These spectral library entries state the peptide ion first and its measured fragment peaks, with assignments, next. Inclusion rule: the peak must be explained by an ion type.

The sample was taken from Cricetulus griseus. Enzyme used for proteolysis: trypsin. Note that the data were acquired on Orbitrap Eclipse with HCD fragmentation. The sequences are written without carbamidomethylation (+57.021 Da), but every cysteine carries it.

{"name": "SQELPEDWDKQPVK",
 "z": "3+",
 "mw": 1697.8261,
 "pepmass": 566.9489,
 "productMz": [216.097, 227.102, 328.114, 343.233, 345.140, 599.386, 621.310, 677.857, 714.419, 733.369, 742.370, 797.895, 798.391, 1015.524, 1144.561, 1241.607],
 "intensity": [37, 8, 9, 16, 14, 7, 100, 17, 9, 14, 14, 10, 10, 9, 6, 10],
 "annotation": ["b2", "PE internal", "b3-NH3", "y3", "b3", "y5", "y10(2+)", "y11(2+)", "y6", "y12-H2O(2+)", "y12(2+)", "y13-NH3(2+)", "y13-NH3(2+) M+1", "y8", "y9", "y10"]}
Assignment confidence: 0.99

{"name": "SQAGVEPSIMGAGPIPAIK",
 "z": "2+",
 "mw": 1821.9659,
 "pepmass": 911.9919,
 "productMz": [169.097, 216.098, 228.134, 287.135, 326.146, 327.129, 344.155, 357.175, 415.230, 425.213, 426.198, 428.287, 443.223, 554.256, 555.248, 572.267, 626.362, 638.427, 695.445, 823.510, 954.544, 1067.631, 1154.650, 1251.712, 1362.731, 1380.757, 1536.834],
 "intensity": [5, 39, 10, 13, 6, 10, 17, 11, 11, 9, 7, 37, 16, 10, 6, 13, 8, 6, 16, 20, 20, 5, 5, 100, 7, 35, 8],
 "annotation": ["PA internal", "b2", "AGV internal", "b3", "b4-H2O", "b4-NH3", "b4", "AGVE internal", "a5", "b5-H2O", "b5-NH3", "y4", "b5", "b6-H2O", "b6-NH3", "b6", "y13(2+)", "y6", "y7", "y9", "y10", "y11", "y12", "y13", "y14-H2O", "y14", "y16"]}
Assignment confidence: 0.99

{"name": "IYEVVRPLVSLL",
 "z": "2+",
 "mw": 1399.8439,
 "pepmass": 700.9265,
 "productMz": [249.159, 277.153, 406.200, 626.878, 760.439, 896.595, 995.663, 1069.628, 1124.711, 1138.667, 1156.666],
 "intensity": [100, 53, 24, 34, 26, 39, 25, 32, 93, 44, 56],
 "annotation": ["a2", "b2", "b3", "b11-NH3(2+)", "b6", "y8", "y9", "b9", "y10", "b10-H2O", "b10"]}
Assignment confidence: 0.99